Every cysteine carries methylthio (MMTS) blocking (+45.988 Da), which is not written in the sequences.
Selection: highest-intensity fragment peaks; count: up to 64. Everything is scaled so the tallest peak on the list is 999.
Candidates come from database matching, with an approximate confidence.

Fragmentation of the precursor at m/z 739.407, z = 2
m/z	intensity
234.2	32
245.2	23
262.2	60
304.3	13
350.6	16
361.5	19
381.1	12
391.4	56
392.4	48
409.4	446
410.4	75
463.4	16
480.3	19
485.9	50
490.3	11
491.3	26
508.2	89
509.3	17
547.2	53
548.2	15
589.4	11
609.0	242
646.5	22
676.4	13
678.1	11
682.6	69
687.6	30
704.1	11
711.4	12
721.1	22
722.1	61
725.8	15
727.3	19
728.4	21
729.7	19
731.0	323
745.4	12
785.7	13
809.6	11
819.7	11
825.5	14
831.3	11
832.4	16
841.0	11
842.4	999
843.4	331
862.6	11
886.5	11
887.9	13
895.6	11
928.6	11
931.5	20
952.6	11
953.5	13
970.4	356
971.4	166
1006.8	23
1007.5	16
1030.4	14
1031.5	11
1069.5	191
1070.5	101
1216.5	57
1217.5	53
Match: NFFVKPVVWWR - 99%
PTMs: none
Theoretical neutral mass: 1476.8030 Da
Matched intensity: 77%
Protein: NADH dehydrogenase [ubiquinone] 1 beta subcomplex subunit 10 (BEMITA_LOCUS7303, A0A9P0ABR3)
Location: 20-30
Measured neutral mass: 1476.799 Da
Interpreted peaks: 234.2 (a2), 245.2 (b2-NH3), 262.2 (b2), 409.4 (b3), 410.4 (b3 iso1), 485.9 (y7++), 491.3 (b4-NH3), 508.2 (b4), 509.3 (b4 iso1), 547.2 (y3), 548.2 (y3 iso1), 609.0 (y9++), 646.5 (y4), 682.6 (y10++), 728.4 (y5-NH3), 842.4 (y6), 843.4 (y6 iso1), 970.4 (y7), 971.4 (y7 iso1), 1069.5 (y8), 1070.5 (y8 iso1), 1216.5 (y9), 1217.5 (y9 iso1)

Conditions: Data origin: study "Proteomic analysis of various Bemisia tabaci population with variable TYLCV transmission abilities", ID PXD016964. Species sampled: Bemisia tabaci. Recorded for this sample: material: whole adult insects; medium: cotton seedlings. The digestion used trypsin. MS used: LTQ Orbitrap Velos. The fragment scans are low resolution (about ±0.5 m/z).